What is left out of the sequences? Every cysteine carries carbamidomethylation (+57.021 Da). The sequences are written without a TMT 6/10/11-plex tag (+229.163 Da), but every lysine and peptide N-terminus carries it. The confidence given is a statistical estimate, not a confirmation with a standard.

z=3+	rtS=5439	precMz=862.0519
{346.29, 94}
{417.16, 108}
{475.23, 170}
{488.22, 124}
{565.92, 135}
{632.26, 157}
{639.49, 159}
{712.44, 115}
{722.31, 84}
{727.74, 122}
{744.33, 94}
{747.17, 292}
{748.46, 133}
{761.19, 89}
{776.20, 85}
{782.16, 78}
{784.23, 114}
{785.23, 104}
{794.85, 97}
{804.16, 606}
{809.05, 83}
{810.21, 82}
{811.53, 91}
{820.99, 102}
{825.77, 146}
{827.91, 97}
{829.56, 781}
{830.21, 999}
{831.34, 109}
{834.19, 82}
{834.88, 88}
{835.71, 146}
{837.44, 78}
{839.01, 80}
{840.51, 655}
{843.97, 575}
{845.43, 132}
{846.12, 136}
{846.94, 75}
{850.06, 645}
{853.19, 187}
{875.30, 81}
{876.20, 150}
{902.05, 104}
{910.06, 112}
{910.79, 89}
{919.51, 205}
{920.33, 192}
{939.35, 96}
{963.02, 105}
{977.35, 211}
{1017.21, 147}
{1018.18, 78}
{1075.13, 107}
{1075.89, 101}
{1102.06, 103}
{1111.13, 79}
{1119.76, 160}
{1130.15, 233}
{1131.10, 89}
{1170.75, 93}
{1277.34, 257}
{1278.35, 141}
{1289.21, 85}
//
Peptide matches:
* NMPGDSADLFGDGTTEDGSAANGR (confidence 0.99)
Modifications: only the fixed ones; Formula: C101[13C]4H163N30[15N]O43S; Calculated monoisotopic mass: 2583.1346 Da; Matched intensity: 28%; Backbone bonds with an ion: 12 of 23; From protein: Caytaxin (ATCAY, Q86WG3); Residues: 129-152; Residues whose order the peaks leave open: N1-M2, P3-D5, S6-D8, G11-T14, G18-S19, N22-R24
Identified fragments:
ion	m/z
y4	417.16
b2	475.23
y5	488.22
y7	632.26
y15^2	727.74
b5	744.33
y8	747.17
y16^2	784.23
b14^2	804.16
y9	876.20
b16^2	919.51
y10	977.35
b8	1017.21
b8 isotope	1018.18
b21-H2O^2	1111.13
b21^2	1119.76
b10	1277.34
b10 isotope	1278.35

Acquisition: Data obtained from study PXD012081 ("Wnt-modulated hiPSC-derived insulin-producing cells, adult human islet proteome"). The sample is from Homo sapiens. Sample conditions: run type: fraction series; material: hiPSC-derived pancreatic endocrine cells and adult pancreatic islets (mixed in TMT pool); extract: basic pH reversed-phase peptide fraction. Proteins were cut into peptides with trypsin. The instrument was Orbitrap Fusion, and the fragmentation method was CID. Expect fragment mass errors of up to 0.5 m/z.